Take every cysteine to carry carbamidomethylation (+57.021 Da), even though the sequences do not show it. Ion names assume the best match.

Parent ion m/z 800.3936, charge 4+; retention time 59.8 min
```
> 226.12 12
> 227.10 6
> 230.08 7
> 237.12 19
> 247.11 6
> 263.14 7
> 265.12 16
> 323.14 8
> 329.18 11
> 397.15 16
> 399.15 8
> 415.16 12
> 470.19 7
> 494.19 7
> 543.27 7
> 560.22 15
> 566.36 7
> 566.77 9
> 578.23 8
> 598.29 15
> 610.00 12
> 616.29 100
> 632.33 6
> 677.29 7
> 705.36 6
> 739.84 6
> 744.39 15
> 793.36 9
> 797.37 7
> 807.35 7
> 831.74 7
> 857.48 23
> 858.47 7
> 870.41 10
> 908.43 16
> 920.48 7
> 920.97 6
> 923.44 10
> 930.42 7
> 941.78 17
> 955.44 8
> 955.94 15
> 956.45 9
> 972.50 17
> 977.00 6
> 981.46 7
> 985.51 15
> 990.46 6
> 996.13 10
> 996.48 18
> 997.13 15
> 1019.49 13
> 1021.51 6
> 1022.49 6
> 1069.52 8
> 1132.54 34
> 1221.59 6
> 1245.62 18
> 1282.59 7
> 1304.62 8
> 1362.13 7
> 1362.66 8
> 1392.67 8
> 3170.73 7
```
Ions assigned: 616.29 = y6, 744.39 = y7 +K, 857.48 = y8 +L, 972.50 = y9 +D, 1132.54 = y10 +C, 566.77 = y10(2+), 1245.62 = y11 +L, 1392.67 = y12 +F, 797.37 = y14(2+) +SN, 955.44 = y17(2+) +GVC, 1019.49 = y18(2+) +K, 831.74 = y23(3+), 1304.62 = y24(2+) +D, 941.78 = y26(3+) +TN, 996.13 = y27(3+) +Y, 329.18 = y3-H2O, 598.29 = y6-H2O, 230.08 = internal-ND, 237.12 = internal-YT-CO, 247.11 = internal-YT-H2O, 263.14 = internal-VY, 265.12 = internal-YT, 399.15 = internal-PGDE, 470.19 = internal-PGDEA, 494.19 = internal-YTND, 955.94 = y17(2+) iso1
ID: LVYTNDGGEIVKGVCSNFLCDLKPGDEAK - 0.99
Modifications: only the fixed ones; Monoisotopic mass: 3197.5373 Da; Precursor error: +2.5 ppm; Matched intensity: 55%

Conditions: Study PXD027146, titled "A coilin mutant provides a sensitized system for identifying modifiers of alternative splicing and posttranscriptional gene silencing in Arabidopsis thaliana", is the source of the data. The sample originates from Arabidopsis thaliana. Sample details: strain: Col-0; material: seedlings; time: 2 weeks old. The peptides come from proteins digested with trypsin. Instrument: Q Exactive (fragmentation by HCD).